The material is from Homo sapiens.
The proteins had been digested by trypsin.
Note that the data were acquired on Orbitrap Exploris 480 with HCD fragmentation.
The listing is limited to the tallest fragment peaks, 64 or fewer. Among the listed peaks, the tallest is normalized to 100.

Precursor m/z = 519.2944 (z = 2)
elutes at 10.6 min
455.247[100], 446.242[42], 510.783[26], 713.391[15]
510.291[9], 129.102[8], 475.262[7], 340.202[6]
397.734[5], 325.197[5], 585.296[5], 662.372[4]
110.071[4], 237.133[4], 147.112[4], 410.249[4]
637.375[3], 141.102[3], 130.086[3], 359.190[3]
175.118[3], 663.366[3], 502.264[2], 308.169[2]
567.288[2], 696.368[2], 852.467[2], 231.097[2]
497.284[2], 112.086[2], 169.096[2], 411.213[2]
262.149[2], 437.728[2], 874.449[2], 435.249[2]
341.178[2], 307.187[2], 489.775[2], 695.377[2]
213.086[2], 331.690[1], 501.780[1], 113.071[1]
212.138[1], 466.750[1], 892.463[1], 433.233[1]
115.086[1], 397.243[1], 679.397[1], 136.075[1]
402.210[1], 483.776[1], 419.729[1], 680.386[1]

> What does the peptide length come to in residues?
Peptide length = 9 residues.

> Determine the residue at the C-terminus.
Residue: lysine (K).

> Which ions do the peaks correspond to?
147.112 y1, 359.190 y3, 713.391 y6, 435.249 y7^2, 483.776 y8^2, 169.096 b2, 325.197 b3, 262.149 b5^2, 679.397 b6, 340.202 b6^2, 446.242 b8^2, 129.102 y1-18, 130.086 y1-17, 341.178 y3-18, 497.284 y4-18, 695.377 y6-18, 696.368 y6-17, 852.467 y7-17, 475.262 y8-17^2, 307.187 b3-18, 308.169 b3-17, 662.372 b6-17, 331.690 b6-17^2, 874.449 b8-17, 437.728 b8-17^2, 141.102 a2, 510.291 p-18^2, 510.783 p-17^2, 213.086 internal PD, 567.288 internal PTRPD, 112.086 imm R-17

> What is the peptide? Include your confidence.
APRPTRPDK - near certain, 99%

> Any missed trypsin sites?
None present.